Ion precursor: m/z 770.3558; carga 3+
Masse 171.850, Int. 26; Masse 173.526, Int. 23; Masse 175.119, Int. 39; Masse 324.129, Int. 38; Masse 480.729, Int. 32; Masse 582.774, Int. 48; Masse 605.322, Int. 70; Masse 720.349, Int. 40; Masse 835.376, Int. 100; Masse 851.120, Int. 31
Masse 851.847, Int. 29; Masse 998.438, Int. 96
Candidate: ADHIIHTGDFGFYDDTSLER, 90%
Modifications: none
Elemental formula: C102H145N27O35
Theoretical neutral mass: 2308.0396 Da
Explained intensity: 81%
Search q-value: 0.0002
Organism: Aspergillus brasiliensis
Stretches of unproven order: A1-H3, I4-D9, F10-G11, T16-E19
Assignments: 835.376 y7, 998.438 y8, 605.322 y5, 582.774 b11^2, 720.349 y6, 175.119 y1, 324.129 b3, 480.729 b9^2

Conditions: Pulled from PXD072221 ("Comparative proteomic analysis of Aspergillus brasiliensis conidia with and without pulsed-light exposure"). Species of origin: Aspergillus brasiliensis CBS 101740. Experimental condition: strain: CBS 101740; material: conidia; treatment: untreated control; dose: 0 J/cm2. Digestion protease: trypsin. These spectra were measured on Q Exactive HF.